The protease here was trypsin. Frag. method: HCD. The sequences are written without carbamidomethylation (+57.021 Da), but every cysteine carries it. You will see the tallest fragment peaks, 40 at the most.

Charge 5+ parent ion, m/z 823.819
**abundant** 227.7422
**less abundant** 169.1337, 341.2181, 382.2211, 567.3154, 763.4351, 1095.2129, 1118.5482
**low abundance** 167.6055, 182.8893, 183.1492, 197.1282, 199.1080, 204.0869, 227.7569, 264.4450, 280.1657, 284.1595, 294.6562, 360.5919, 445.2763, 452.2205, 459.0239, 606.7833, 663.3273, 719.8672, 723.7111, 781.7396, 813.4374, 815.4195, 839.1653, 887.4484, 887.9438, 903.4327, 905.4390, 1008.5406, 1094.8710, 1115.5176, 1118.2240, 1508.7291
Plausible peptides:
  APSHQGPVEPDPILSFTPVTLQSRPEPSSGDGAPVPEPPK (prob. 60%)
Peak annotations: y5(2+) (284.1595); y3 (341.2181); y7(2+) (382.2211); b9(2+) (452.2205); y5 (567.3154); b12(2+) (606.7833); b13(2+) (663.3273); b14(2+) (719.8672); y7 (763.4351); b17(2+) (887.4484); b17(2+) iso1 (887.9438); b9 (903.4327); b11 (1115.5176); b33(3+) (1118.2240); b15-17 (1508.7291)